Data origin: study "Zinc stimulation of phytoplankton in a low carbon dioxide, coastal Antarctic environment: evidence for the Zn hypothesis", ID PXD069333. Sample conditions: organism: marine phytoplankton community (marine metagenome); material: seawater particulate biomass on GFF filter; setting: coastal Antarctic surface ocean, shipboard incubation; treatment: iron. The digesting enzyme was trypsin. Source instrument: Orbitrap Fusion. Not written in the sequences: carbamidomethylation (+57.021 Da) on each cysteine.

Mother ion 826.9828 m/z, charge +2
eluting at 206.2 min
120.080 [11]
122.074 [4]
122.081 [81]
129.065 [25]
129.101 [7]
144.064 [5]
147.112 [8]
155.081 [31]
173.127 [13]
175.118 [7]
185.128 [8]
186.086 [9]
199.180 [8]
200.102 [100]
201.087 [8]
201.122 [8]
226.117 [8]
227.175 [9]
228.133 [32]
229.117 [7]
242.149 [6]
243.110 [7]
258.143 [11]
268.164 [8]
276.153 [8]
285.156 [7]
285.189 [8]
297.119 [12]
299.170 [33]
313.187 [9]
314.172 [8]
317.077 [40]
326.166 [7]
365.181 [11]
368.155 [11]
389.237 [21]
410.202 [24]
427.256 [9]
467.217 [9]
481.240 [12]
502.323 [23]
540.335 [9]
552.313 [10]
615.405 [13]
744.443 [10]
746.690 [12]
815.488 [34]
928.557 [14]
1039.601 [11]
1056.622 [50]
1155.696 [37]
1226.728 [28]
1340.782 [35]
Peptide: GAALNAVQIAELLLEK, 0.99
Modified residues: none
Formula: C74H129N19O23
Bonds covered: 14 of 15
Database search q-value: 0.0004
Observed mass: 1651.951 Da
Order not fixed by the main ion series: G1-A2
Fragment annotation: 200.102 [b3+] | 1056.622 [y9+] | 1155.696 [y10+] | 1340.782 [y12+] | 815.488 [y7+] | 299.170 [internal ALN] | 228.133 [internal LN] | 1226.728 [y11+] | 129.065 [b2+] | 410.202 [b5-NH3+] | 502.323 [y4+] | 389.237 [y3+] | 928.557 [y8+] | 615.405 [y5+] | 481.240 [b6-NH3+] | 1039.601 [y9-NH3+] | 258.143 [y2-H2O+] | 744.443 [y6+] | 313.187 [b4+] | 427.256 [internal IAEL] | 227.175 [internal LL] | 186.086 [internal NA] | 276.153 [y2+] | 314.172 [internal IAE] | 185.128 [internal AL] | 147.112 [y1+] | 199.180 [internal LL-CO] | 201.087 [internal AE] | 285.189 [a4+] | 129.101 [y1-H2O+] | 285.156 [internal NAV] | 242.149 [internal QI]